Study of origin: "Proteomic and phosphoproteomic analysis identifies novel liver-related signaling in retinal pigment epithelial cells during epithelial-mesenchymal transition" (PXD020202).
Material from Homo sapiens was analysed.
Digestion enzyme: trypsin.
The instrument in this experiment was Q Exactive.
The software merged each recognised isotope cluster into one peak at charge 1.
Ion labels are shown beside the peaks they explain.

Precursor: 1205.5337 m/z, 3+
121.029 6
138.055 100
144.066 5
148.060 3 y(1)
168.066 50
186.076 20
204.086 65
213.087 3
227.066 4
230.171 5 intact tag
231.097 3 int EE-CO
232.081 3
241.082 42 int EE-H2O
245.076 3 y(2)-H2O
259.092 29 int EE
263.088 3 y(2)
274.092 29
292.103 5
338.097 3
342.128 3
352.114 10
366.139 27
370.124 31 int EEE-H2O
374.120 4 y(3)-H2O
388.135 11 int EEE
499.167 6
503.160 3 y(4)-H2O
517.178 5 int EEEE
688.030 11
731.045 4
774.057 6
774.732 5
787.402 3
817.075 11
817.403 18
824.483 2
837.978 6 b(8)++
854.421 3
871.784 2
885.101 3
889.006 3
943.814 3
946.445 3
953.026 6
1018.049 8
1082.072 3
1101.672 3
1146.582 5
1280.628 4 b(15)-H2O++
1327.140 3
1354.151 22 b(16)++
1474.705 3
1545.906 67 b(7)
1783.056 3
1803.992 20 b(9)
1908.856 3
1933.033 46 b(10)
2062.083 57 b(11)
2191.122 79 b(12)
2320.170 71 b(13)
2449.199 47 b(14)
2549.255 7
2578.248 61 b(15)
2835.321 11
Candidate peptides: {"(+229.16)-K(+229.16)K(+229.16)VEEEDEEEEEEEEEEEEEEDE": "very high"}
Modified residues: a TMT 6/10/11-plex tag on the N-terminus, a TMT 6/10/11-plex tag on K1 and a TMT 6/10/11-plex tag on K2
Molecular formula: C139[13C]12H231N28[15N]3O70
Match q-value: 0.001
Protein: High mobility group protein B3 (HMGB3, O15347)
Location: 178-200
Species: Homo sapiens
Precursor neutral mass: 3613.579 Da
Order not fixed by the main ion series: K1-D7